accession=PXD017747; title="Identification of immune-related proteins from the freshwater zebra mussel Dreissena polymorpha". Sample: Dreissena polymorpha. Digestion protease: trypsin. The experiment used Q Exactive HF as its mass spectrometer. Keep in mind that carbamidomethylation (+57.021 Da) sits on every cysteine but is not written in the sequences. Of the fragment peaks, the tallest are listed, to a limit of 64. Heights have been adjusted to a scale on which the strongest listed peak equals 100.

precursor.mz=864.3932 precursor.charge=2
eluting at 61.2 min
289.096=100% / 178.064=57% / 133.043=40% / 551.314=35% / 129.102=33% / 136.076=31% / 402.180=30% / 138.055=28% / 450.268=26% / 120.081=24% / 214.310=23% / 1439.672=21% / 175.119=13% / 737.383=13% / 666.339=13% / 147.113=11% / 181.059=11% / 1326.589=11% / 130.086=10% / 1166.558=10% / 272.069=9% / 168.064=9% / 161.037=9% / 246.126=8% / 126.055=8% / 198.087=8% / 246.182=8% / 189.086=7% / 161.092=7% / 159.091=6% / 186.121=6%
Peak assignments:
mz,ion
147.113,y1+
246.182,y2+
450.268,y4+
551.314,y5+
666.339,y6+
737.383,y7+
1166.558,y11+
1326.589,y12+
1439.672,y13+
289.096,b2+
402.180,b3+
129.102,y1-H2O+
130.086,y1-NH3+
272.069,b2-NH3+
133.043,a1+
120.081,imm. F
Rank 1: CQLCDNSLADTGFVK
Match confidence: very strong
PTMs: only the fixed ones
Calculated mass: 1726.7655 Da
Error: +3.7 ppm
Protein match: LIM zinc-binding domain-containing protein (DPMN_151155, A0A9D4J712)
Position in protein: 1917-1931
Species: Dreissena polymorpha
Neutral mass: 1726.772 Da
Residues whose order the peaks leave open: C1-Q2, D5-L8, G12-F13